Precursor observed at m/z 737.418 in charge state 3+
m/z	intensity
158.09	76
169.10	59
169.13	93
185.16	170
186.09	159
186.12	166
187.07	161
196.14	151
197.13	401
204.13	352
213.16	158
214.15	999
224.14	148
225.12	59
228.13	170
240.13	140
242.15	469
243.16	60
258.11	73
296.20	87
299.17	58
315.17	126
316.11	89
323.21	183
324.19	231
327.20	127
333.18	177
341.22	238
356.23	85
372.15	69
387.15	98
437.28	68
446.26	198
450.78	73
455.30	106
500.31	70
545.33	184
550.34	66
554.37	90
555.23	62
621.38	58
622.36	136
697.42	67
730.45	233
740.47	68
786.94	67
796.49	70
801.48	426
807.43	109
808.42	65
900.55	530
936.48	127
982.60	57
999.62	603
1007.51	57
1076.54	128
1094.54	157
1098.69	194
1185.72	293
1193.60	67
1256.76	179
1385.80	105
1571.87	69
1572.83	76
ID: QIVLNAGEEASVVVAK[+57.0215]VIEGK - 0.90
Mods: carbamidomethylation on K16; Theoretical neutral mass: 2209.2318 Da; Share of listed intensity explained: 82%
Peak identities: 204.13 y2+, 333.18 y3+, 446.26 y4+, 545.33 y5+, 730.45 y6+, 801.48 y7+, 900.55 y8+, 450.78 y8++, 999.62 y9+, 500.31 y9++, 1098.69 y10+, 1185.72 y11+, 1256.76 y12+, 1385.80 y13+, 1571.87 y15+, 242.15 b2+, 341.22 b3+, 186.12 y2-H2O+, 315.17 y3-H2O+, 982.60 y9-NH3+, 224.14 b2-H2O+, 225.12 b2-NH3+, 323.21 b3-H2O+, 324.19 b3-NH3+, 437.28 b4-NH3+, 550.34 b5-H2O+, 621.38 b6-H2O+, 622.36 b6-NH3+, 807.43 b8-H2O+, 808.42 b8-NH3+, 936.48 b9-H2O+, 1007.51 b10-H2O+, 1094.54 b11-H2O+, 214.15 a2+, 158.09 internal NA-CO, 185.16 internal IV-CO, 186.09 internal NA, 187.07 internal GE, 213.16 internal IV, 228.13 internal LN, 258.11 internal AGE, 299.17 internal LNA, 316.11 internal GEE, 327.20 internal VLN, 356.23 internal VAK[+57.0215], 372.15 internal NAGE

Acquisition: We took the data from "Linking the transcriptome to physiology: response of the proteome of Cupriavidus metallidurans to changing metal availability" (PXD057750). Organism: Cupriavidus metallidurans CH34. Recorded for this sample: medium: Tris-buffered mineral salt medium with sodium gluconate. Proteolysis was carried out with trypsin. Instrument used: Orbitrap Exploris 480. Fragmentation used: HCD.